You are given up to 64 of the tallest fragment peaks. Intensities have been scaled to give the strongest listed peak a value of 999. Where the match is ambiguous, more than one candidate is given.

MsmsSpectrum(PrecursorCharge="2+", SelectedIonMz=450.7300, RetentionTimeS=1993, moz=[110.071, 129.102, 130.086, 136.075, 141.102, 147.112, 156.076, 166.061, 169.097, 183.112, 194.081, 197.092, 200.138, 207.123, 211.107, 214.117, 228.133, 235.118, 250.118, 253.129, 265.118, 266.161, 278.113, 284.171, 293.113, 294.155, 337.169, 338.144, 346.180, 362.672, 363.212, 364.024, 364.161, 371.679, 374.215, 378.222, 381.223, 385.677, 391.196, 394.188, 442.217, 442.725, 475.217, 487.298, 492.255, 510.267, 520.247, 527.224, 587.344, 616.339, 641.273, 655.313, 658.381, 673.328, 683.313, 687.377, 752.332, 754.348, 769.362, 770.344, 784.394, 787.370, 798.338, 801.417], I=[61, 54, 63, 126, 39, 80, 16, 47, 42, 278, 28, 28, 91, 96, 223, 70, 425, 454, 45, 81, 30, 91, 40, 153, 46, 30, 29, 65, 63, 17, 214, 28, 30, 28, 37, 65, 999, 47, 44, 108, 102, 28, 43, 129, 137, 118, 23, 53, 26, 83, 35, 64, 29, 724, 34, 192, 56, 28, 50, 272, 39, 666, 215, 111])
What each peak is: 110.071 Imm-H, 129.102 y1-18, 130.086 y1-17, 136.075 Imm-Y, 147.112 y1, 200.138 a2, 207.123 PH-28 internal, 211.107 b2-17, 228.133 b2, 235.118 PH internal, 250.118 NY-28 internal, 265.118 YE-28 internal, 266.161 y2-18, 278.113 NY internal, 284.171 y2, 293.113 YE internal, 337.169 y5^2+, 363.212 y3-18, 364.161 EPH internal, 381.223 y3, 385.677 y6-17^2+, 391.196 b3, 394.188 y6^2+, 442.217 precursor-17^2+, 492.255 y4-18, 510.267 y4, 527.224 YEPH internal, 655.313 y5-18, 673.328 y5, 754.348 b6, 769.362 y6-18, 770.344 y6-17, 787.370 y6
Suggested sequence: LNYEPHK
P(correct): 99%
Other possibilities: none in contention
Modifications: none
Theoretical neutral mass: 899.4501 Da
Share of listed intensity explained: 74%
Bonds covered: 6 of 6
Order not fixed by the main ion series: none

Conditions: The sample analysed here came from Homo sapiens. Fragmentation was carried out by HCD.